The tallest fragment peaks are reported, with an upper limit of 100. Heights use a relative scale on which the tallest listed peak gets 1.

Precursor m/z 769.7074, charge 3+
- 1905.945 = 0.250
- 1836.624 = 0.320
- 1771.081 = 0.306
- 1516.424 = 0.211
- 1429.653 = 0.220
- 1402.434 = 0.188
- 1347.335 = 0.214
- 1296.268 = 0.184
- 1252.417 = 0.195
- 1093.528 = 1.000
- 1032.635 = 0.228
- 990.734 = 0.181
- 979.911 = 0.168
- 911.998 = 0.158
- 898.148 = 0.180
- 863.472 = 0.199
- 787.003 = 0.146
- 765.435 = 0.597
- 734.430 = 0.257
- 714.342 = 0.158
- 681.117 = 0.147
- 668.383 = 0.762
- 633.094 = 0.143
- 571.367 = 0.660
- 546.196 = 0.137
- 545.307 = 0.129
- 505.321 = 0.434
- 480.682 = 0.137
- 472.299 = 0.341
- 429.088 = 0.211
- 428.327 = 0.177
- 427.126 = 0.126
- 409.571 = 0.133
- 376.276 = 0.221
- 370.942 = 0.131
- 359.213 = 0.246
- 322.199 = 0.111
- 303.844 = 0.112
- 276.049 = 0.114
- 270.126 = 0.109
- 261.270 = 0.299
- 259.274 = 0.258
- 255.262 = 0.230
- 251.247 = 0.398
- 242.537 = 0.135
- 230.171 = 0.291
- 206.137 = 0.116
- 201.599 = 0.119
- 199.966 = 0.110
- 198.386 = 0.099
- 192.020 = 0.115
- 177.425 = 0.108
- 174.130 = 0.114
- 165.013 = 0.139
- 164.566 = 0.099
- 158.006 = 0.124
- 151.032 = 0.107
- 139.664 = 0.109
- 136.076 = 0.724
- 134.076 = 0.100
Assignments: 376.276 (y1 +K[TMT6plex]), 505.321 (y2 +E), 668.383 (y3 +Y), 765.435 (y4 +P), 359.213 (b1 +[TMT6plex]-E), 472.299 (b2 +I), 571.367 (b3 +V), 734.430 (b4 +Y), 863.472 (b5 +E), 1093.528 (b7 +DD), 136.076 (imm. Y), 230.171 (tag ion)
Assignment: [TMT6plex]-EIVYEDDYGDNPYEK[TMT6plex], probability 99%
Molecular formula: C98[13C]8H153N19[15N]2O36 | Precursor error: +0.3 ppm | Bond coverage: 10 of 14 | Stretches of unproven order: Y8-N11

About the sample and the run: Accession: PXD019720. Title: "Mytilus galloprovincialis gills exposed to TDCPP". The origin of the sample is Mytilus galloprovincialis. The sample: run type: fraction series; material: gills; mixed conditions: control, solvent control (acetone) and TDCPP 10 µg/L at 7 and 28 days; extract: high pH reversed-phase peptide fraction; fraction: fraction 1. Digestion: trypsin. The measurements were made on LTQ Orbitrap Elite.